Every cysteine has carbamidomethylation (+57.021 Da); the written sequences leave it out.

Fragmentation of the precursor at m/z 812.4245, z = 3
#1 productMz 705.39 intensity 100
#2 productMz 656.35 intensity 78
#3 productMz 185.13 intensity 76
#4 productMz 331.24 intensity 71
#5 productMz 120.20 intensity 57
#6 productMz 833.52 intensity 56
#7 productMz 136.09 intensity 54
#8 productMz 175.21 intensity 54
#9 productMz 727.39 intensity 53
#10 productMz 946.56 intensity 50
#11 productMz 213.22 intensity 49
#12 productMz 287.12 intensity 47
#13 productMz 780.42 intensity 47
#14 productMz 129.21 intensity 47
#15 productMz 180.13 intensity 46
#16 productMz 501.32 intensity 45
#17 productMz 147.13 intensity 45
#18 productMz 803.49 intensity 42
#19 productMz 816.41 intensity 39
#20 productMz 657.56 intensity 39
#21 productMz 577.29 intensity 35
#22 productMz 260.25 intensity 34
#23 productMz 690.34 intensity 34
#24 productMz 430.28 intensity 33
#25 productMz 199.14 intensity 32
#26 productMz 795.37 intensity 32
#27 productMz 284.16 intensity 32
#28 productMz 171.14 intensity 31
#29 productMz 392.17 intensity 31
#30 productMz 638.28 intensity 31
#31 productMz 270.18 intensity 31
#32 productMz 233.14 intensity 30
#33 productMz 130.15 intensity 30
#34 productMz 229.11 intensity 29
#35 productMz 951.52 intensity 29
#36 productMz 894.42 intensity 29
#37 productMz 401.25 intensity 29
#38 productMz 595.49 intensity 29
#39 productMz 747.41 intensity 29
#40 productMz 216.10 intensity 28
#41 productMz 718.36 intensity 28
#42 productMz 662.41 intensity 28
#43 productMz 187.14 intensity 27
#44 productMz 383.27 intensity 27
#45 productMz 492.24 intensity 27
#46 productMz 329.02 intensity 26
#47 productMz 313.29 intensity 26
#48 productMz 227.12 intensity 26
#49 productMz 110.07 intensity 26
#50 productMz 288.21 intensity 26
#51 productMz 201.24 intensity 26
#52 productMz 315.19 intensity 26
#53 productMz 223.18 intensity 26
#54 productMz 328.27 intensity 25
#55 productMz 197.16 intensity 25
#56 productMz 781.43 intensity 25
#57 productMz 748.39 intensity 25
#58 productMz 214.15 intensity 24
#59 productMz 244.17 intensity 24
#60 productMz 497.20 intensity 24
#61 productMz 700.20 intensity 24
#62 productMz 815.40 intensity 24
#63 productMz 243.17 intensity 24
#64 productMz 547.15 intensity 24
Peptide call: IVGIHGIGFGM[Oxidation]DEM[Oxidation]LQGFAVALK (99%)
Molecular formula: C110H175N27O31S2
Precursor mass error: +5.3 ppm
Matched intensity: 41%
Bonds covered: 15 of 22
Stretches of unproven order: I1-V2, H5-G6, F9-G10, M11-M14, G17-F18
Labelled peaks:
#1 productMz 705.39 intensity 100 annotation y7
#2 productMz 656.35 intensity 78 annotation n/a
#3 productMz 185.13 intensity 76 annotation a2
#4 productMz 331.24 intensity 71 annotation y3
#5 productMz 120.20 intensity 57 annotation immonium F
#6 productMz 833.52 intensity 56 annotation y8
#7 productMz 136.09 intensity 54 annotation n/a
#8 productMz 175.21 intensity 54 annotation n/a
#9 productMz 727.39 intensity 53 annotation n/a
#10 productMz 946.56 intensity 50 annotation y9
#11 productMz 213.22 intensity 49 annotation b2
#12 productMz 287.12 intensity 47 annotation n/a
#13 productMz 780.42 intensity 47 annotation n/a
#14 productMz 129.21 intensity 47 annotation n/a
#15 productMz 180.13 intensity 46 annotation n/a
#16 productMz 501.32 intensity 45 annotation y5
#17 productMz 147.13 intensity 45 annotation y1
#18 productMz 803.49 intensity 42 annotation n/a
#19 productMz 816.41 intensity 39 annotation n/a
#20 productMz 657.56 intensity 39 annotation n/a
#21 productMz 577.29 intensity 35 annotation b6
#22 productMz 260.25 intensity 34 annotation y2
#23 productMz 690.34 intensity 34 annotation b7
#24 productMz 430.28 intensity 33 annotation y4
#25 productMz 199.14 intensity 32 annotation n/a
#26 productMz 795.37 intensity 32 annotation n/a
#27 productMz 284.16 intensity 32 annotation n/a
#28 productMz 171.14 intensity 31 annotation n/a
#29 productMz 392.17 intensity 31 annotation n/a
#30 productMz 638.28 intensity 31 annotation n/a
#31 productMz 270.18 intensity 31 annotation b3
#32 productMz 233.14 intensity 30 annotation n/a
#33 productMz 130.15 intensity 30 annotation n/a
#34 productMz 229.11 intensity 29 annotation n/a
#35 productMz 951.52 intensity 29 annotation b10
#36 productMz 894.42 intensity 29 annotation b9 or b17++
#37 productMz 401.25 intensity 29 annotation n/a
#38 productMz 595.49 intensity 29 annotation n/a
#39 productMz 747.41 intensity 29 annotation b8
#40 productMz 216.10 intensity 28 annotation n/a
#41 productMz 718.36 intensity 28 annotation n/a
#42 productMz 662.41 intensity 28 annotation a7
#43 productMz 187.14 intensity 27 annotation n/a
#44 productMz 383.27 intensity 27 annotation b4
#45 productMz 492.24 intensity 27 annotation n/a
#46 productMz 329.02 intensity 26 annotation n/a
#47 productMz 313.29 intensity 26 annotation y3-H2O
#48 productMz 227.12 intensity 26 annotation n/a
#49 productMz 110.07 intensity 26 annotation immonium H
#50 productMz 288.21 intensity 26 annotation n/a
#51 productMz 201.24 intensity 26 annotation n/a
#52 productMz 315.19 intensity 26 annotation n/a
#53 productMz 223.18 intensity 26 annotation n/a
#54 productMz 328.27 intensity 25 annotation n/a
#55 productMz 197.16 intensity 25 annotation n/a
#56 productMz 781.43 intensity 25 annotation n/a
#57 productMz 748.39 intensity 25 annotation n/a
#58 productMz 214.15 intensity 24 annotation n/a
#59 productMz 244.17 intensity 24 annotation n/a
#60 productMz 497.20 intensity 24 annotation n/a
#61 productMz 700.20 intensity 24 annotation n/a
#62 productMz 815.40 intensity 24 annotation y8-H2O
#63 productMz 243.17 intensity 24 annotation y2-NH3
#64 productMz 547.15 intensity 24 annotation n/a

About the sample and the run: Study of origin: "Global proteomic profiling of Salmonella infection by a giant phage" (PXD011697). The sample comes from Salmonella phage SPN3US. Enzymatic digestion was performed using trypsin. Source instrument: Orbitrap Fusion Lumos. Fragment tolerance: 0.5 m/z.